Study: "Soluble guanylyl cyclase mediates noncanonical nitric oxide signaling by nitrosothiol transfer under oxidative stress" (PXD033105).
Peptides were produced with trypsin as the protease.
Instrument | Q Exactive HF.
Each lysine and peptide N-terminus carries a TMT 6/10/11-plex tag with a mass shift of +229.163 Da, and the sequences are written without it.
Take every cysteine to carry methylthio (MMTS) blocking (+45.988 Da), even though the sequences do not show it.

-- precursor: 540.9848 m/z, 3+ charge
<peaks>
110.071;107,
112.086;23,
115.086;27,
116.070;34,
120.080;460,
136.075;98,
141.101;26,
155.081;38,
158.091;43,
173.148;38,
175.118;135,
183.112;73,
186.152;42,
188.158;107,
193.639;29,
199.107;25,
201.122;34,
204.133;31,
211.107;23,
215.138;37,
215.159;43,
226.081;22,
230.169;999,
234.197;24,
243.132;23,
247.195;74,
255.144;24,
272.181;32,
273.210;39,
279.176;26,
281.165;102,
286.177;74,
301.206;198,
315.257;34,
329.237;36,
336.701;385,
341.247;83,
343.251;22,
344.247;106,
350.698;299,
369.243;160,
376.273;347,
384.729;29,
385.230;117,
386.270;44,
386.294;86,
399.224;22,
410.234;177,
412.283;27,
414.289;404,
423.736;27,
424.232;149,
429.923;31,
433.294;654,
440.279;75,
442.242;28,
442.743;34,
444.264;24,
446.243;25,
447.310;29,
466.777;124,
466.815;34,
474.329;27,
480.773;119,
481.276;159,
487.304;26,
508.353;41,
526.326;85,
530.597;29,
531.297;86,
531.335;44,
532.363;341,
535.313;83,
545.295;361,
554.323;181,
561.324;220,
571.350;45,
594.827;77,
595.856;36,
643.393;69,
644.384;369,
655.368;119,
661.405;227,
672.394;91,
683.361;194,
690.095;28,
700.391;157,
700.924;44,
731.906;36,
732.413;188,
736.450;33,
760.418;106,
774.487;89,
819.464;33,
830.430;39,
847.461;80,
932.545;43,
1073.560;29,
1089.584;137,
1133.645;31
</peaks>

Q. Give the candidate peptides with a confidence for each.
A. RANEFLEVGK, high

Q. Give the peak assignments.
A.
112.09	imm(R-17)
120.08	imm(F)
193.64	b(1)^2+
215.14	int. LE-28
230.17	intact tag
243.13	int. LE
286.18	b(3)^2+
350.70	b(4)^2+
376.27	y(1)
386.27	b(1)
399.22	int. LEVG
424.23	b(5)^2+
433.29	y(2)
440.28	b(2)-17
480.77	b(6)^2+
532.36	y(3)
535.31	p-17^3+
545.30	b(7)^2+
554.32	b(3)-17
571.35	b(3)
594.83	b(8)^2+
643.39	y(4)-18
644.38	y(4)-17
661.41	y(4)
672.39	a(4)
683.36	b(4)-17
700.39	b(4)
774.49	y(5)
819.46	a(5)
830.43	b(5)-17
847.46	b(5)
1089.58	b(7)

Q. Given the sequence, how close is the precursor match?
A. Calculated m/z: 540.9873; error: -4.6 ppm.